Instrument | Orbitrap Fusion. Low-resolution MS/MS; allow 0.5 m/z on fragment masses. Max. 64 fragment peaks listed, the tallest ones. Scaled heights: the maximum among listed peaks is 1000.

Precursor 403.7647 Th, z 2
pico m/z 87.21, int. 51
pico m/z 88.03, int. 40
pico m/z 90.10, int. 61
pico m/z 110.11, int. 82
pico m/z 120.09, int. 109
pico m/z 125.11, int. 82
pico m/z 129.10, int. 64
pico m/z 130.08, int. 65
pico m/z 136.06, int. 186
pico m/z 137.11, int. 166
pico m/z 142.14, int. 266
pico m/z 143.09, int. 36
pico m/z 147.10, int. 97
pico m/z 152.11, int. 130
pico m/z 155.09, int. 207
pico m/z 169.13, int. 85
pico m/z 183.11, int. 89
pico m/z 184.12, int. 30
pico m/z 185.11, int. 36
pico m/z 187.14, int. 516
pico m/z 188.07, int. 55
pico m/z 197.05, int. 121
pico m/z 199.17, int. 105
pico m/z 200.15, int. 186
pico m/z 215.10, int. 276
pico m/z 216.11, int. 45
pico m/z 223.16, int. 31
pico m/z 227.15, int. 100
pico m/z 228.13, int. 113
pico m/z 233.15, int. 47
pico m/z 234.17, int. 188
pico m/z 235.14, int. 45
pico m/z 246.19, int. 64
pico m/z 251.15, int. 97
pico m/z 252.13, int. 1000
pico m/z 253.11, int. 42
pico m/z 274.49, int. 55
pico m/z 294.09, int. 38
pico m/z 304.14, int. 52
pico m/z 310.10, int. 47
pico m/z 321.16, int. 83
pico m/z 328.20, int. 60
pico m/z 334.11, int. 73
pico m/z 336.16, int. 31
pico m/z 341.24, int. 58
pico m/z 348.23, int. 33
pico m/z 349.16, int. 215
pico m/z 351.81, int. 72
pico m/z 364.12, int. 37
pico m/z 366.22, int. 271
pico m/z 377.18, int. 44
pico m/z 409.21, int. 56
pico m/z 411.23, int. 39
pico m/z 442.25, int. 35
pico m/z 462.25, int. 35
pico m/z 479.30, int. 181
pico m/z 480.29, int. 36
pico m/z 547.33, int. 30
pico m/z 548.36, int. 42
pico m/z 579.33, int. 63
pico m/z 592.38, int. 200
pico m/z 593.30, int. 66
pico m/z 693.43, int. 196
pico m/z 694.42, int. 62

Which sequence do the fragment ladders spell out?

The precursor ion at m/z 403.7647 carries charge 2+, so its neutral mass is 805.515 Da.

Beginning at water plus a proton (19.018), read the y ions from the C-terminus:
y? 155.09: +136.07 = a gap of unknown composition
y? 252.13: +97.04 = P
y? 366.22: +114.09 = N
y? 479.30: +113.08 = L/I
y? 592.38: +113.08 = L/I
y? 693.43: +101.05 = T
Going from the last y ion to the whole peptide (MH+): 113.09 = L/I

b series, N-terminal residue first, counted from a proton (1.007):
b2 215.10: +214.09 = possibly D + V, or L/I + T
b3 328.20: +113.10 = L/I

Putting the steps together: LTLLNP[gap 136.07]. This is not a full sequence. L = Leu or Ile.

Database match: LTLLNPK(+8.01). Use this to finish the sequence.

K(+8.01) accounts for the 136.07 gap (calc. 136.109).
Peptide mass: 805.515 Da (calculated).

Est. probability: 99%
Peak annotations:
y1: 155.09
a2: 187.14
b2-H2O: 197.05
b2: 215.10
y2-H2O: 234.17
y2: 252.13
b3-H2O: 310.10
b3: 328.20
y3-H2O: 348.23
y3-NH3: 349.16
y3: 366.22
y4-NH3: 462.25
y4: 479.30
y4 M+1: 480.29
y5: 592.38
y5 M+1: 593.30
y6: 693.43
y6 M+1: 694.42